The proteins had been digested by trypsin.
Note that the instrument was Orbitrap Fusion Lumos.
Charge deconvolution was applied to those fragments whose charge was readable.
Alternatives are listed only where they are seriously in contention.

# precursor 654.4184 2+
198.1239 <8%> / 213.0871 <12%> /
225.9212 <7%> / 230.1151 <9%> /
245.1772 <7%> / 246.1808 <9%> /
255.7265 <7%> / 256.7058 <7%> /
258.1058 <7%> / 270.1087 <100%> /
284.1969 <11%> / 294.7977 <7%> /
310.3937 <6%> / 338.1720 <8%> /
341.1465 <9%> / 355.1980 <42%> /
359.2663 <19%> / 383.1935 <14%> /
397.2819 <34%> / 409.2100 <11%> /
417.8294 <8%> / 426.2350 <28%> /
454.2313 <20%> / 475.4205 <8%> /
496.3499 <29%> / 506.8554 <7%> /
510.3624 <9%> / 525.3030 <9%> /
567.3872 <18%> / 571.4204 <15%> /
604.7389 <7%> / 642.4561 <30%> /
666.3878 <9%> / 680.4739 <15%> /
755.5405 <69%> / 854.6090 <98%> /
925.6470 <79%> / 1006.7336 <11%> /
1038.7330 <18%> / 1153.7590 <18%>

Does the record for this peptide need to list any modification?
None.

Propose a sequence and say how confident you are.
GPDLAVLALVIVK
Chance of being right: 99%
Close rivals: none

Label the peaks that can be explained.
y(2) (246.1808); y(3) (359.2663); y(5) (571.4204); y(6) (642.4561); y(7) (755.5405); y(8) (854.6090); y(9) (925.6470); y(10) (1038.7330); y(11) (1153.7590); b(3) (270.1087); b(4) (383.1935); b(5) (454.2313); b(7) (666.3878); a(4) (355.1980); a(5) (426.2350); int. PD (213.0871); int. LAV (284.1969); int. LAVL (397.2819)